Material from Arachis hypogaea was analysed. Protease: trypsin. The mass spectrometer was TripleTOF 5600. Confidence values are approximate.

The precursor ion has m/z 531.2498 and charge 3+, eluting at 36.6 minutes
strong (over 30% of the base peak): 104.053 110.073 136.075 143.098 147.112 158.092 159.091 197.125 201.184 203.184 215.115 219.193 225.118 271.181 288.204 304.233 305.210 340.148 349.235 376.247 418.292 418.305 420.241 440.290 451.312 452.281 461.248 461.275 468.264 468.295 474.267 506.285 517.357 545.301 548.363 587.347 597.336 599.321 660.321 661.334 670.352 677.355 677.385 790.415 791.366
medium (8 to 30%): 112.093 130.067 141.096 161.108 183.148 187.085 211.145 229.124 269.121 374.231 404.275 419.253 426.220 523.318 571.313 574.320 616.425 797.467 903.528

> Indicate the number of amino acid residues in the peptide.
10 residues.

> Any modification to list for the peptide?
Yes. What should be reported: an iTRAQ 8-plex tag on the N-terminus.

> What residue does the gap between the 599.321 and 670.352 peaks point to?
The step is 71.031; alanine (A) has residue mass 71.037 and matches it.

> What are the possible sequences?
(itraq8)-YMAMMDLQER (very high)

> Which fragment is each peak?
* 104.053 = imm. M
* 136.075 = imm. Y
* 158.092 = y1-17
* 305.210 = tag ion
* 545.301 = y4
* 571.313 = a2
* 599.321 = b2
* 660.321 = y5
* 670.352 = b3
* 791.366 = y6